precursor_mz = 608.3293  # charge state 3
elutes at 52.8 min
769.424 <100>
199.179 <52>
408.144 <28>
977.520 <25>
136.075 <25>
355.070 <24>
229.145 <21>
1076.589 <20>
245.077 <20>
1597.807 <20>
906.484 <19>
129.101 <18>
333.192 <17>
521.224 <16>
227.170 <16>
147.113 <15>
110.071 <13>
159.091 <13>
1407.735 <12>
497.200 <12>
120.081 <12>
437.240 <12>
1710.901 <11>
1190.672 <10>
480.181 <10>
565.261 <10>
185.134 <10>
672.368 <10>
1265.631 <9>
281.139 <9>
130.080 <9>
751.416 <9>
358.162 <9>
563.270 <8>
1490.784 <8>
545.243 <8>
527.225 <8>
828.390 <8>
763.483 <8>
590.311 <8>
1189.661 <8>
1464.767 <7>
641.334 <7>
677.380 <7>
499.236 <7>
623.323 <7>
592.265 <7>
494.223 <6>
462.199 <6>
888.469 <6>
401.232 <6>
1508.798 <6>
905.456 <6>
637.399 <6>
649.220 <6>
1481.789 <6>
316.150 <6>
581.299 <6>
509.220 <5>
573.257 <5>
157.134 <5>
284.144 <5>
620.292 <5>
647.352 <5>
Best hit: ILDEYLVAHPPLEWK [firm, 99%]
PTMs: none
Theoretical neutral mass: 1821.9665 Da
Peak annotations: 110.071 [immonium H], 129.101 [y1-H2O], 136.075 [immonium Y], 147.113 [y1], 159.091 [immonium W], 199.179 [a2], 245.077 [int(DE)], 333.192 [y2], 358.162 [int(LDE)], 437.240 [int(PPLE)], 521.224 [int(LDEY)], 623.323 [int(PPLEW)], 672.368 [y5], 751.416 [y6-H2O], 769.424 [y6], 888.469 [y7-H2O], 906.484 [y7], 977.520 [y8], 1076.589 [y9], 1481.789 [y12], 1490.784 [b13]

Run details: Protease for the digest: trypsin.